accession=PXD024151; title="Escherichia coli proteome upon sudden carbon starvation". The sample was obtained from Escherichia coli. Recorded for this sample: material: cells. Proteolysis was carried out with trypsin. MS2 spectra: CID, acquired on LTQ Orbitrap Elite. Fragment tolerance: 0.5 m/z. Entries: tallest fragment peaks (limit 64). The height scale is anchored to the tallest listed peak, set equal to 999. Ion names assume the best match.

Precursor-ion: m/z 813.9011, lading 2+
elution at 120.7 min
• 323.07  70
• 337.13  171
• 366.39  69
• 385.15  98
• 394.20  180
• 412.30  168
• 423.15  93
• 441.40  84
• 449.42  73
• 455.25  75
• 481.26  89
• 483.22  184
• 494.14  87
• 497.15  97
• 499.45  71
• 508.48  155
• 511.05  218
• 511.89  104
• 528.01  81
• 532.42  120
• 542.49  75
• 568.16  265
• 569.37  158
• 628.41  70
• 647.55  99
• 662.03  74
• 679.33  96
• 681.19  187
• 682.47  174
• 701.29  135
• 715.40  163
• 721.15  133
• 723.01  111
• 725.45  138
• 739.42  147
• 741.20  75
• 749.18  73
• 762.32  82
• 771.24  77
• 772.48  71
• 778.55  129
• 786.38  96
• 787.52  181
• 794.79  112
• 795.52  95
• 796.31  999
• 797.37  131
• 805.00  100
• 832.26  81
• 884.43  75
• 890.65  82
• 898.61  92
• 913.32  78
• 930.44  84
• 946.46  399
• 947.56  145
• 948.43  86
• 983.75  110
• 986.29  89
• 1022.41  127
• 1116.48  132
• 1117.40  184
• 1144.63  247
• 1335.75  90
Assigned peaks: y6+ at 832.26 | y7+ at 946.46 | y9+ at 1116.48 | y13++ at 723.01 | b5+ at 412.30 | b6+ at 511.05 | b7+ at 568.16 | b8+ at 681.19 | b9+ at 795.52 | y3-NH3+ at 385.15 | b4-H2O+ at 337.13 | b5-H2O+ at 394.20 | b6-NH3+ at 494.14 | a6+ at 483.22 | precursor-H2O++ at 805.00 | y7+ M+1 at 947.56
Suggested sequence: (pyro)-QAATGVGLNWDENLR
Posterior probability: 90%
Molecular formula: C70H107N21O24
Mass error: +4.8 ppm
Cleavages seen: 6 of 14
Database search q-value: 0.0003
Stretches of unproven order: Q1-A2, A3-G5, W10-R15